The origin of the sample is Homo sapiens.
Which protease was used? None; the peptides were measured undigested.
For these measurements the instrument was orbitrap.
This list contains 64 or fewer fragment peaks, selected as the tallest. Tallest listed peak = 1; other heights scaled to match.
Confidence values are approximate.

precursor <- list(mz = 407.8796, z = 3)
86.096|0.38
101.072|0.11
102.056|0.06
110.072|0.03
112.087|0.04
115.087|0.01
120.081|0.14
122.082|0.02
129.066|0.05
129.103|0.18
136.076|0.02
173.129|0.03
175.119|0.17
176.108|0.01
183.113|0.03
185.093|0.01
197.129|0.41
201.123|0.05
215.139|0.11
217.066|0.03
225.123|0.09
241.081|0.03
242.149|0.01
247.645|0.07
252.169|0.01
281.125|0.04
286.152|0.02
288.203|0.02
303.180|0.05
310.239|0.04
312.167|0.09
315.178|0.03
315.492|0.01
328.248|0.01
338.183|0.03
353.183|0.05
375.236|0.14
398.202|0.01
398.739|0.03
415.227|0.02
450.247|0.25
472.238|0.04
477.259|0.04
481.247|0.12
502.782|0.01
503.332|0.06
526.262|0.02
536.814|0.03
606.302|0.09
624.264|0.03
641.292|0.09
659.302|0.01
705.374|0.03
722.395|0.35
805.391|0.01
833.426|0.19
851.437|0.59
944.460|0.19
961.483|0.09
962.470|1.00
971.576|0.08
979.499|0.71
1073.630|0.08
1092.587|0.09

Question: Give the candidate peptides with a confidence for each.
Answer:
1. ETKGQDIFQR | near certain

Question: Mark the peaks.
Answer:
ion	m/z
imm(L/I)	86.10
imm(Q)	101.07
a1	102.06
imm(R-NH3)	112.09
imm(F)	120.08
y1	175.12
y2-NH3	286.15
y2	303.18
b4-H2O	398.20
y3	450.25
b5-H2O	526.26
b6-H2O	641.29
b6	659.30
y9	1092.59

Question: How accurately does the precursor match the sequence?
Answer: Calculation gives m/z 407.8789, hence an error of +1.7 ppm.

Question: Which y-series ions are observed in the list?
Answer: y1, y2, y3 and y9.

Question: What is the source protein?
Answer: DnaJ homolog subfamily C member 13 (DNAJC13, O75165), residues 1156 to 1165.